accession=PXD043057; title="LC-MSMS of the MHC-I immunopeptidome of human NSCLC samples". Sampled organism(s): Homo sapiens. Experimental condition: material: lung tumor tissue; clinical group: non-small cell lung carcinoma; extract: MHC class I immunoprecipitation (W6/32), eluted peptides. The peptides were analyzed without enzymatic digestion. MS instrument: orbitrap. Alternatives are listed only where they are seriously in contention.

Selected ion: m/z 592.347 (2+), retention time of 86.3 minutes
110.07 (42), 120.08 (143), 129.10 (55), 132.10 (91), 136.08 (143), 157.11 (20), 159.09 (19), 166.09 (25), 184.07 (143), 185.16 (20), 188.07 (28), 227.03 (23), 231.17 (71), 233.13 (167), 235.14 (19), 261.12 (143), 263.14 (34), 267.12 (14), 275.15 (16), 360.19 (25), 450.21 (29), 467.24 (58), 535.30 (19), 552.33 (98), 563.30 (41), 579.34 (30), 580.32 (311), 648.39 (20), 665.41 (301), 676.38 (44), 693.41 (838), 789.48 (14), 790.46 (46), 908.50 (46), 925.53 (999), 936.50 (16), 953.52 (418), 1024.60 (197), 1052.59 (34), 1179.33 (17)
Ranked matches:
1. RYFILPYVI (99%)
Explained intensity: 89%
Neutral mass: 1182.679 Da
Order taken from the database: R1-F3
What each peak is: 925.53 [a7]; 693.41 [b5]; 953.52 [b7]; 580.32 [b4]; 665.41 [a5]; 1024.60 [a8]; 233.13 [internal PY-28]; 120.08 [F immonium]; 136.08 [Y immonium]; 261.12 [internal PY]; 552.33 [a4]; 132.10 [y1]; 231.17 [y2]; 467.24 [b3]; 790.46 [b6]; 676.38 [b5-17]; 563.30 [b4-17]; 263.14 [internal YV]; 1052.59 [b8]; 450.21 [b3-17]; 360.19 [internal PYV]; 235.14 [internal YV-28]; 936.50 [b7-17]